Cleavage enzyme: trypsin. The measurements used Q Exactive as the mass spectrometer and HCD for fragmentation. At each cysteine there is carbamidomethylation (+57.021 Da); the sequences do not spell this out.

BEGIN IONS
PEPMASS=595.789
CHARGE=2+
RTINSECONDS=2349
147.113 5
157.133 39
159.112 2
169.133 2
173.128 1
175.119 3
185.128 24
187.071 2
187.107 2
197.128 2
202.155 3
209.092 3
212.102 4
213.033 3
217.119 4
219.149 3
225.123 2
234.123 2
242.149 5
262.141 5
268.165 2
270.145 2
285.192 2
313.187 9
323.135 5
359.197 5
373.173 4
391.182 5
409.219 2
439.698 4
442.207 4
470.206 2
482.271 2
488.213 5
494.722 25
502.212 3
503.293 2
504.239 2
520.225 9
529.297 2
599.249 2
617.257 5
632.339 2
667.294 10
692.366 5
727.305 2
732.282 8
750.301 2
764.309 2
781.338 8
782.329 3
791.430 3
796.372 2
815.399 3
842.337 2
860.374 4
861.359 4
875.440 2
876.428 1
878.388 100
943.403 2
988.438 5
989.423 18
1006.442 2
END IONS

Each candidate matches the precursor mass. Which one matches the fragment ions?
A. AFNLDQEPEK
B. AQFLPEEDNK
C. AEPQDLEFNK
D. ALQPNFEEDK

Selected: D, ALQPNFEEDK.

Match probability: 99%
Peak assignments: 147.113 y1+; 157.133 a2+; 185.128 b2+; 212.102 int. PN; 242.149 int. LQ; 262.141 y2+; 285.192 a3+; 313.187 b3+; 373.173 y3-H2O+; 391.182 y3+; 439.698 y7++; 488.213 int. PNFE; 494.722 y8-H2O++; 502.212 y4-H2O+; 520.225 y4+; 617.257 int. PNFEE; 667.294 y5+; 732.282 int. PNFEED; 764.309 y6-NH3+; 781.338 y6+; 860.374 y7-H2O+; 861.359 y7-NH3+; 878.388 y7+; 988.438 y8-H2O+; 989.423 y8-NH3+; 1006.442 y8+